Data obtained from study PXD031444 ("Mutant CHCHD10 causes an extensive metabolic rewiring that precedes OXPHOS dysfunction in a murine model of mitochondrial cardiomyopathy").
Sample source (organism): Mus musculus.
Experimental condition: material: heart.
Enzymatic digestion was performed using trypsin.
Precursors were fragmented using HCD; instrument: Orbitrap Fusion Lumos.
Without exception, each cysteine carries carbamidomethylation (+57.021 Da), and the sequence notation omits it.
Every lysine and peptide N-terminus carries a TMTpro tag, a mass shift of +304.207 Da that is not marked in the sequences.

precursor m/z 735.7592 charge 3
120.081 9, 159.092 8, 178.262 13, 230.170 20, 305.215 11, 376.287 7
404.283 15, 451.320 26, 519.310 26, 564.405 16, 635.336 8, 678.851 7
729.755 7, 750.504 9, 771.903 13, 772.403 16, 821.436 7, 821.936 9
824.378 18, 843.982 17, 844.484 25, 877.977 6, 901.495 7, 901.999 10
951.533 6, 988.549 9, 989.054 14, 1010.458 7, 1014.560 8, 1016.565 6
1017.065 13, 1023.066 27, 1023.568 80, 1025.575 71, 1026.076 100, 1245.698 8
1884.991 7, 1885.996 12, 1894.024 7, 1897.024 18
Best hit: VDQSILTGESVSVIK + a sodium ion in place of a proton (+21.982 Da) (site open) 0.40
Ion assignments: 519.310 (b2), 451.320 (y1), 844.484 (y13 2+ M+1), 843.982 (y13 2+), 564.405 (y2), 404.283 (b1), 305.215 (cleaved tag), 901.999 (y14 2+ M+1), 750.504 (y4), 1245.698 (y9), 376.287 (a1), 901.495 (y14 2+), 729.755 (prec-H2O 3+)